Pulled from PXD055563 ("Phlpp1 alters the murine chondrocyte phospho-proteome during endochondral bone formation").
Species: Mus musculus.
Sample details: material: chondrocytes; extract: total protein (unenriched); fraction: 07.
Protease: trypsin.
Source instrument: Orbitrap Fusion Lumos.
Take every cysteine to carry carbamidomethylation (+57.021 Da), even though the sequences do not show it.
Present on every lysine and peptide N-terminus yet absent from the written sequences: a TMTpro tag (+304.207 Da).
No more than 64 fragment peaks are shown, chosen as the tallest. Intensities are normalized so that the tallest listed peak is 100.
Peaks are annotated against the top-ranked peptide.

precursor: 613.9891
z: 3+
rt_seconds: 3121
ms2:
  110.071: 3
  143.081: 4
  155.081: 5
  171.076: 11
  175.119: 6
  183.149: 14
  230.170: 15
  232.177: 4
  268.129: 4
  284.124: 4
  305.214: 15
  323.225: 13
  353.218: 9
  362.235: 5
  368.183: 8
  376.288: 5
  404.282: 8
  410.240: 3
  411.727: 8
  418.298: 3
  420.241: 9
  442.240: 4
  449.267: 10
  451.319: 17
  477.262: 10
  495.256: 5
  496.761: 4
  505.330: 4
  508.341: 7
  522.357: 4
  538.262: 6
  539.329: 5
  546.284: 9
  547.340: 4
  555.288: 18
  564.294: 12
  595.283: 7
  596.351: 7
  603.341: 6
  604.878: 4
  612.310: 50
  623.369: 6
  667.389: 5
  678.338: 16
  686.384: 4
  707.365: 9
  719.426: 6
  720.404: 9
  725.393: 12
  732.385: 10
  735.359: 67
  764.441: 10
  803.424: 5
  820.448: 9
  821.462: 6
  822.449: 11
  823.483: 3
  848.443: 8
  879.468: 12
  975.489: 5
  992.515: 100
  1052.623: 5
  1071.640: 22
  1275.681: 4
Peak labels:
internal P(+15.99)G-CO 143.081
internal GP 155.081
internal P(+15.99)G 171.076
y(1) 175.119
internal P(+15.99)GP 268.129
internal GP(+15.99)P(+15.99) 284.124
tag ion 305.214
y(8)++ 411.727
b(1) 420.241
y(4) 442.240
a(2) 449.267
b(2) 477.262
y(10)++ 496.761
y(5)-NH3 538.262
b(3)-H2O 546.284
y(5) 555.288
b(3) 564.294
y(6)-NH3 595.283
y(6) 612.310
b(4) 678.338
a(5) 707.365
y(7) 725.393
b(5) 735.359
a(6) 820.448
y(8) 822.449
b(6) 848.443
y(9) 879.468
y(10)-NH3 975.489
y(10) 992.515
Match: DGSNGIP(+15.99)GPIGP(+15.99)P(+15.99)GPR
Match confidence: 0.65
Precursor neutral mass: 1838.945 Da